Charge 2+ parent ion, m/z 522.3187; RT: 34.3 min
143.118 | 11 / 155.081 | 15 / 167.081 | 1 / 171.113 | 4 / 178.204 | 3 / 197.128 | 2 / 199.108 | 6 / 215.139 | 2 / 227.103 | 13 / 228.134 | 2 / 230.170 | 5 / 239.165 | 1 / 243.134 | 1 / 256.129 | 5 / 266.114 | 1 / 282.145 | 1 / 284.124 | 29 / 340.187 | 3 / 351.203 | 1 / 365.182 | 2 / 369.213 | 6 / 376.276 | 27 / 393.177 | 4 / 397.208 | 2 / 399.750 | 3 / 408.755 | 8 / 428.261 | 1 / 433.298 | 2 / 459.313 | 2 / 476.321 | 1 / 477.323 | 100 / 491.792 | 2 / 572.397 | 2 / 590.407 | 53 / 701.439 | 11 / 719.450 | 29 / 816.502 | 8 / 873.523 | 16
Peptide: (+42.01)-IAQLAEK(+229.16) (60%) / none of these (40%)
Identified fragments:
| m/z | ion |
|---|---|
| 230.170 | intact tag |
| 376.276 | y1 |

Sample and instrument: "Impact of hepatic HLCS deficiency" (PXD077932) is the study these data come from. The sample was obtained from Mus musculus. Recorded for this sample: run type: fraction series; material: liver; genotype: Hlcs floxed; time: 24 h fasted; tmt mix: eGFP-injected control and iCre-injected Hlcs liver knockout; fraction: 23. Protein cleavage by trypsin. Instrument: Orbitrap Fusion Lumos, HCD.